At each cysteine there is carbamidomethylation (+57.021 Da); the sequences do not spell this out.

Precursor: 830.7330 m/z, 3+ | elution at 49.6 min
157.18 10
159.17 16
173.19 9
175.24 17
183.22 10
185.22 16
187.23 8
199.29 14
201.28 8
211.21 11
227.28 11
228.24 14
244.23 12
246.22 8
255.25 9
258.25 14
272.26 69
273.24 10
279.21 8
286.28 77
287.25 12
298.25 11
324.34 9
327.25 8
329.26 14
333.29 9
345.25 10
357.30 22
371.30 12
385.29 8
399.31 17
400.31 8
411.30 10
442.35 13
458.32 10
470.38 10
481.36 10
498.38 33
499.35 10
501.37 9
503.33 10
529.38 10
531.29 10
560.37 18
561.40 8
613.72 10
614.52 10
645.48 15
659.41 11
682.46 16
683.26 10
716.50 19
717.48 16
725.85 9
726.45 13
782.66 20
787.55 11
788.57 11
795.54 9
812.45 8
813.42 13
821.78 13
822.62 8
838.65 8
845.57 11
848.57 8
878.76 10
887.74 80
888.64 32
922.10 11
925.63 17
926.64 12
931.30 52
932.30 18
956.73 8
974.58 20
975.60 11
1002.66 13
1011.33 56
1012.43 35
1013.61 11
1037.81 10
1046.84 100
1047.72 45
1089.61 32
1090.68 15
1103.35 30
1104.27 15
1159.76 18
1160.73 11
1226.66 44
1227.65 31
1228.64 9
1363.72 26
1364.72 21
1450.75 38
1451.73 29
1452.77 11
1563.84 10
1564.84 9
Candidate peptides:
* GDIIACSPLLSHHDEEAFPEPR (0.99)
Modifications: only the fixed ones | Calculated mass: 2489.1645 Da | Precursor error: +5.1 ppm | Intensity explained: 58% | Bond coverage: 19 of 21 | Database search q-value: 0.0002 | Protein match: Lanosterol 14-alpha-demethylase (Tb11.02.4080, Q385E8) | Taxon: Trypanosoma brucei | Residues whose order the peaks leave open: G1-D2, P8-L9
Assigned peaks:
| m/z | ion |
|---|---|
| 175.24 | y1 |
| 272.26 | y2 |
| 201.28 | y3++ |
| 498.38 | y4 |
| 645.48 | y5 |
| 716.50 | y6 |
| 845.57 | y7 |
| 974.58 | y8 |
| 1089.61 | y9 |
| 1226.66 | y10 |
| 1363.72 | y11 |
| 682.46 | y11++ |
| 1450.75 | y12 |
| 725.85 | y12++ |
| 1563.84 | y13 |
| 782.66 | y13++ |
| 887.74 | y15++ |
| 931.30 | y16++ |
| 1011.33 | y17++ |
| 1046.84 | y18++ |
| 1103.35 | y19++ |
| 1159.76 | y20++ |
| 173.19 | b2 |
| 286.28 | b3 |
| 399.31 | b4 |
| 470.38 | b5 |
| 157.18 | y1-H2O |
| 255.25 | y2-NH3 |
| 481.36 | y4-NH3 |
| 258.25 | a3 |
| 371.30 | a4 |
| 442.35 | a5 |
| 499.35 | y4 isotope |
| 975.60 | y8 isotope |
| 1090.68 | y9 isotope |
| 1227.65 | y10 isotope |
| 1364.72 | y11 isotope |
| 1451.73 | y12 isotope |
| 1564.84 | y13 isotope |

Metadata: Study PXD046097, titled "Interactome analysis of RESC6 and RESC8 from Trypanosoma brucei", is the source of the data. organism=Trypanosoma brucei. Sample conditions: strain: procyclic form 29-13; material: mitochondrial extract; extract: streptavidin pulldown of biotinylated proteins; genotype: RESC8-TurboID, RESC14 RNAi. Protein cleavage by trypsin. Note that the data were acquired on Orbitrap Fusion Lumos with HCD fragmentation. Fragment m/z values are accurate only to about 0.5.